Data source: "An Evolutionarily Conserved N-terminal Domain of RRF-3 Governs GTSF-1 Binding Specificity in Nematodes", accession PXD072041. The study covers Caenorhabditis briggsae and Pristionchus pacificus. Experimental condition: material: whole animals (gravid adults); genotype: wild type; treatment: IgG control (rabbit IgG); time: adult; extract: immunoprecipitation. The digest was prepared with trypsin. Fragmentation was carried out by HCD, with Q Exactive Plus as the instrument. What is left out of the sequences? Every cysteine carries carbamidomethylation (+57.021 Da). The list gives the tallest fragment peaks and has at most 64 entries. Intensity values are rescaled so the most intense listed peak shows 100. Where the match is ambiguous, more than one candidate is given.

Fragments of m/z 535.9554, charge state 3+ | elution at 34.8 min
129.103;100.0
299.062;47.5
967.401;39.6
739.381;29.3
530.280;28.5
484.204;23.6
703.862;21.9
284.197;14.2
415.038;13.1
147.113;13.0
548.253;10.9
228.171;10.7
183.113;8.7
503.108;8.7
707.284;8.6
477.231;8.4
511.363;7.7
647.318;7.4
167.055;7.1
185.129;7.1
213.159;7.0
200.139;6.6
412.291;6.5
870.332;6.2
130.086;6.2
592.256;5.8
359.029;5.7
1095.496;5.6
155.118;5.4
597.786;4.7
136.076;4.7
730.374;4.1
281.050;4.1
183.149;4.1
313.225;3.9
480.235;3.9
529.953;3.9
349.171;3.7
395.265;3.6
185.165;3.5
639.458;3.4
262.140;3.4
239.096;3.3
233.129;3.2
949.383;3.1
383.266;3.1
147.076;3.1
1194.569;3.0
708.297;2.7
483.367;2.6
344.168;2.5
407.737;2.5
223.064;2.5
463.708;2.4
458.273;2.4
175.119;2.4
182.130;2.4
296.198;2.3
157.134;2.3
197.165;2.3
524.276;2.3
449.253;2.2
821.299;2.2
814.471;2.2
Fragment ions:
y1+ 147.11
y2+ 262.14
y3+ 349.17
y5+ 477.23
y6+ 592.26
y7+ 707.28
y9+ 967.40
y9++ 484.20
y10+ 1095.50
y10++ 548.25
y11+ 1194.57
y11++ 597.79
y12++ 647.32
y13++ 703.86
y14++ 739.38
b2+ 200.14
b3+ 313.23
b4+ 412.29
b5+ 511.36
b6+ 639.46
b14++ 730.37
y1-H2O+ 129.10
y1-NH3+ 130.09
y9-H2O+ 949.38
b2-H2O+ 182.13
b2-NH3+ 183.11
b3-NH3+ 296.20
b4-NH3+ 395.27
a5+ 483.37
prec-H2O+++ 529.95
prec-NH3+++ 530.28
int AL-CO 157.13
int AL 185.13
int LV-CO 185.17
int LV 213.16
int VK 228.17
int ALV 284.20
int ALVV 383.27
immonium Y 136.08
Sequence: KALVVKPYDDGASDK
Confidence in the match: high, 99%
Modifications: none
Elemental formula: C71H116N18O24
Matched intensity: 75%
Cleavages seen: 12 of 14
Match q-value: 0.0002
Protein: Large ribosomal subunit protein eL27 (WBGene00281659, A0A2A6BIG3)
Residues: 544-558
Taxon: Pristionchus pacificus
Precursor neutral mass: 1604.844 Da